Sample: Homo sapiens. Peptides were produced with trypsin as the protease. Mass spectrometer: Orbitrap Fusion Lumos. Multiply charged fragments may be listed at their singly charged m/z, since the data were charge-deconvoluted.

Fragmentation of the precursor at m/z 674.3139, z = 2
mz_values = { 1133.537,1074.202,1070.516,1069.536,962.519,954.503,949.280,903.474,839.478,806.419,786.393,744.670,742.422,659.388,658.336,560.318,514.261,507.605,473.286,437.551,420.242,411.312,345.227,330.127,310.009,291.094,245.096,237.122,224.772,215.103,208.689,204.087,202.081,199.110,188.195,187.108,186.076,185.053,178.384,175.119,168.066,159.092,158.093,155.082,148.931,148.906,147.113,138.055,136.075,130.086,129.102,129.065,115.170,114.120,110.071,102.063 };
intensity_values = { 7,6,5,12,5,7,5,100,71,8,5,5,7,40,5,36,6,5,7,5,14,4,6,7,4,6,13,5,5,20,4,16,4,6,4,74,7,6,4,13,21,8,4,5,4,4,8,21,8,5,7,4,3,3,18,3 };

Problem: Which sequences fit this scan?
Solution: DVDDPM(ox)VSQGLR (confident, 99%)

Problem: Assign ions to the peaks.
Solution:
158.093 → y_1-NH3
175.119 → y_1
187.108 → a_2
215.103 → b_2
245.096 → internal PM(ox)
330.127 → b_3
345.227 → y_3
473.286 → y_4
560.318 → y_5
659.388 → y_6
742.422 → y_7-CH4SO
806.419 → y_7
839.478 → y_8-CH4SO
903.474 → y_8
954.503 → y_9-CH4SO
1069.536 → y_10-CH4SO
1133.537 → y_10

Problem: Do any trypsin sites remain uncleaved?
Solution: No missed sites.

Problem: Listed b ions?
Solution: b2 and b3.

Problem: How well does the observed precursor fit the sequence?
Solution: Calculated m/z 674.3141 implies an error of -0.3 ppm.